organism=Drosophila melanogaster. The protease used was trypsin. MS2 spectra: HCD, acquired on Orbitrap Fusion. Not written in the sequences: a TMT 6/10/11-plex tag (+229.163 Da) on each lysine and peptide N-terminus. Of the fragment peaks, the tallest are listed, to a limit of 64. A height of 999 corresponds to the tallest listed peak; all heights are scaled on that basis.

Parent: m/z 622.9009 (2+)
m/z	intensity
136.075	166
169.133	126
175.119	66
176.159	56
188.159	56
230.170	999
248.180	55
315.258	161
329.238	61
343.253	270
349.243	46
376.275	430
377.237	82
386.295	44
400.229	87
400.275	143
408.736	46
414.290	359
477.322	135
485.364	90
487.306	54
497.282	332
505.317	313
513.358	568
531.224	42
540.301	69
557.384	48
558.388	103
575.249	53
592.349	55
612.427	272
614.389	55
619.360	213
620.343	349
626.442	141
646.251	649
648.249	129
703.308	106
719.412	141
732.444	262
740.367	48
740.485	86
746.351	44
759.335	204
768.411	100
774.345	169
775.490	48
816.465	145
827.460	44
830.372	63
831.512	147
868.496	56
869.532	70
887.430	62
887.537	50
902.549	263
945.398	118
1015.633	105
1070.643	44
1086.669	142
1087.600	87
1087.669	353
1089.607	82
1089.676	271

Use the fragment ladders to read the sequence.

Taking the precursor at m/z 622.9009 with its charge of 2+, we get a neutral mass of 1243.787 Da.

Take water plus a proton (19.018) as the start and read the y series from the C-terminus:
y1 376.275: +357.257 = K(+229.16)
y2 505.317: +129.042 = E
y3 619.360: +114.043 = N
y4 732.444: +113.084 = L/I
y5 831.512: +99.068 = V
y6 902.549: +71.037 = A
From the last y ion up to MH+: 342.25 = L/I with the terminal +229.16

The b ions, taken from the N-terminus, build up from a proton (1.007):
b1 343.253: +342.246 = L/I with the terminal +229.16
b2 414.290: +71.037 = A
b3 513.358: +99.068 = V
b4 626.442: +113.084 = L/I
b5 740.485: +114.043 = N
b6 869.532: +129.047 = E
Last b -> MH+ - H2O (whole peptide): 357.25 = K(+229.16)

The matched sequence, LAVLNEK, has a theoretical mass of 1243.791 Da. The masses do not tell L from I, so that choice is not read from the ladders.

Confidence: very strong
Assigned peaks: {"cleaved tag": 230.17, "b3": 513.36, "y1": 376.28, "b2": 414.29, "y2": 505.32, "b1": 343.25, "y6": 902.55, "y4": 732.44, "y3": 619.36, "a1": 315.26, "y5": 831.51, "b4": 626.44, "a3": 485.36, "b5": 740.49, "b6": 869.53, "prec-NH3++": 614.39, "y2-H2O": 487.31, "a2": 386.30}